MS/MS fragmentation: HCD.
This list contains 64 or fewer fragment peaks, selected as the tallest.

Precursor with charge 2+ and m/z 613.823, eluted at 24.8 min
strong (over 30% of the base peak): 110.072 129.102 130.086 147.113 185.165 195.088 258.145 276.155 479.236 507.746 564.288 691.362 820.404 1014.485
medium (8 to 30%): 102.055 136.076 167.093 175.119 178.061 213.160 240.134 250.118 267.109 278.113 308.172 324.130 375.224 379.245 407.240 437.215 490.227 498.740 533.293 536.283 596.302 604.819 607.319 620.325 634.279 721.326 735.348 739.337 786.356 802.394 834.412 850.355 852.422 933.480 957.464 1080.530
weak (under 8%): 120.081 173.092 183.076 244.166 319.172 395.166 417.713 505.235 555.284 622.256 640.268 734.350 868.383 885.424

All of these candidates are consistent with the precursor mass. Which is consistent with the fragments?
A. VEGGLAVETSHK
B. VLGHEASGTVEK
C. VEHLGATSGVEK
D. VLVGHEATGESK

Option B. Counting the matched b and y ions gives 3 for A, 18 for B, 10 for C and 7 for D.

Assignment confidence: near certain, 99%
Annotated peaks:
m/z 102.055: imm(E)
m/z 110.072: imm(H)
m/z 129.102: y1-H2O
m/z 130.086: y1-NH3
m/z 147.113: y1
m/z 167.093: GH-CO internal
m/z 185.165: a2
m/z 195.088: GH internal
m/z 213.160: b2
m/z 258.145: y2-H2O
m/z 267.109: HE internal
m/z 276.155: y2
m/z 308.172: LGH internal
m/z 324.130: GHE internal
m/z 375.224: y3
m/z 379.245: a4
m/z 395.166: GHEA internal
m/z 407.240: b4
m/z 417.713: b9-H2O++
m/z 437.215: LGHE internal
m/z 479.236: y9++
m/z 498.740: y10-H2O++
m/z 507.746: y10++
m/z 533.293: y5
m/z 536.283: b5
m/z 555.284: y11-H2O++
m/z 564.288: y11++
m/z 604.819: parent-H2O++
m/z 607.319: b6
m/z 620.325: y6
m/z 691.362: y7
m/z 802.394: y8-H2O
m/z 820.404: y8
m/z 834.412: b9-H2O
m/z 852.422: b9
m/z 933.480: b10-H2O
m/z 957.464: y9
m/z 1014.485: y10
m/z 1080.530: b11